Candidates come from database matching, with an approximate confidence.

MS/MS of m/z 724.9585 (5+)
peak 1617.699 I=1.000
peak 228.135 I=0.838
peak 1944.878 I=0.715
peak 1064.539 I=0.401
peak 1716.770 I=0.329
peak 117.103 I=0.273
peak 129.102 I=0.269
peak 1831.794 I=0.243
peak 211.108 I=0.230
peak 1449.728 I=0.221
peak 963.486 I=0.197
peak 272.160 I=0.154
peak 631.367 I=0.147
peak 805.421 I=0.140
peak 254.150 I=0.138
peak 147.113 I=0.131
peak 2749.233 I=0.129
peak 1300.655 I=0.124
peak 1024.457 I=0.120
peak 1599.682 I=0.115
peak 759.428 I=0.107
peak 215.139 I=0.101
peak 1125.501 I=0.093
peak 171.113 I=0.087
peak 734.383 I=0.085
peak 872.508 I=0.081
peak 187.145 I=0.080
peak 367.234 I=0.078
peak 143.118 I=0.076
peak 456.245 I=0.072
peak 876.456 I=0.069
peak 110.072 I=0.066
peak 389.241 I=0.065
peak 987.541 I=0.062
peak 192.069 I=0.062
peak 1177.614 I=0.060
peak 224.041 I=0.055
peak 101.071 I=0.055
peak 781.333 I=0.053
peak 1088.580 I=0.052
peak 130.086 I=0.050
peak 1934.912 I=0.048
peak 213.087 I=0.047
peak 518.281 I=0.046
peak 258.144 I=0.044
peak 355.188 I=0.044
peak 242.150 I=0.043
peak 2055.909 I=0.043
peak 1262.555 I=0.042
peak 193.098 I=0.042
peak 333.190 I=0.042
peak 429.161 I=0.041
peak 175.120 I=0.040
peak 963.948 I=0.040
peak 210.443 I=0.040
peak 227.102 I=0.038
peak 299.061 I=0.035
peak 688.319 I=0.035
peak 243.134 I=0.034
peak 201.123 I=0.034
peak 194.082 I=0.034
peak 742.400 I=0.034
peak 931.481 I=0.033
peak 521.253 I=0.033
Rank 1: KLNESHEELQM(+15.99)THDLLKEEPDTDLQLELEK
Confidence: 0.90
Formula: C154H250N40O58S
Calculated mass: 3619.7563 Da
Bond coverage: 11 of 29
Protein match: Peptide chain release factor 2 (prfB, P28367)
Species: Bacillus subtilis
Residues the ladder does not order: K1-H6, E7-L16, K17-E19, P20-D21, L28-E29
What each peak is: immonium Q at 101.071; immonium H at 110.072; y1-18 at 129.102; y1-17 at 130.086; y1 at 147.113; y2-18 at 258.144; b6^2 at 355.188; y3 at 389.241; y4 at 518.281; y5 at 631.367; y6-17 at 742.400; y6 at 759.428; y7 at 872.508; y8 at 987.541; y9 at 1088.580; y11 at 1300.655; b16 at 1934.912; b23 at 2749.233

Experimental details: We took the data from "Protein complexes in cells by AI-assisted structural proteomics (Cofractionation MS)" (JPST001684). The biological source of the sample is Bacillus subtilis subsp. subtilis str. 168. The digesting enzyme was trypsin. Spectra were acquired on Q Exactive.